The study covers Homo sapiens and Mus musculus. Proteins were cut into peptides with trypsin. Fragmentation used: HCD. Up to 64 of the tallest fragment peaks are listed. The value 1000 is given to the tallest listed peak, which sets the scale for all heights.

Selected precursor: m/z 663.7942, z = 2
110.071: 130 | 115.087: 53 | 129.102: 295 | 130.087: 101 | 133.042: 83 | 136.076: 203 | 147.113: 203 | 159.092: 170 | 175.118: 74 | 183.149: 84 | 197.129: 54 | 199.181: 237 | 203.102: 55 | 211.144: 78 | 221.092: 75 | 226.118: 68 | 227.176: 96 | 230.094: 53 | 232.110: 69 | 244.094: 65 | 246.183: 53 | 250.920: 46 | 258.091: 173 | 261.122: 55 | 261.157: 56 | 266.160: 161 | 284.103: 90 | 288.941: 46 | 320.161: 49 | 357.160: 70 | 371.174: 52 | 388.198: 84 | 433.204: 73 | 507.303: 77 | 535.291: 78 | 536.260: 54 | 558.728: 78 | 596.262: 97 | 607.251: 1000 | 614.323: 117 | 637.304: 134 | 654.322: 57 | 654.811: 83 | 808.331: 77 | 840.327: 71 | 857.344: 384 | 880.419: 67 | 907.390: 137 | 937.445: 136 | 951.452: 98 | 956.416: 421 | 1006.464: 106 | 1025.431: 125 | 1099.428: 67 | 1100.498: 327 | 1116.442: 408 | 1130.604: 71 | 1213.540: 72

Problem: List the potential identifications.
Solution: {"LPC(cam)VC(cam)TYNGDK": "99%"}

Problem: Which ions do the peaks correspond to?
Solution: 129.102 -> y1-H2O, 130.087 -> y1-NH3, 133.042 -> C(cam) immonium, 136.076 -> Y immonium, 147.113 -> y1, 183.149 -> a2, 211.144 -> b2, 230.094 -> internal-PC(cam)-CO, 258.091 -> internal-PC(cam), 357.160 -> internal-PC(cam)V, 371.174 -> b3, 433.204 -> y4, 558.728 -> y9 2+, 596.262 -> y5, 607.251 -> y10 2+, 840.327 -> y7-NH3, 857.344 -> y7, 956.416 -> y8, 1099.428 -> y9-NH3, 1116.442 -> y9

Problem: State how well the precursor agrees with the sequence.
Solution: The calculated value is m/z 663.7945, and the resulting error is -0.4 ppm.

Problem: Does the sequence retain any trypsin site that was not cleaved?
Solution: No missed sites.

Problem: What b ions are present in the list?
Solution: b2 and b3.

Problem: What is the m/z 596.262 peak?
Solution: Peak m/z 596.262 -> y5: the last 5 residues (YNGDK), charge 1+.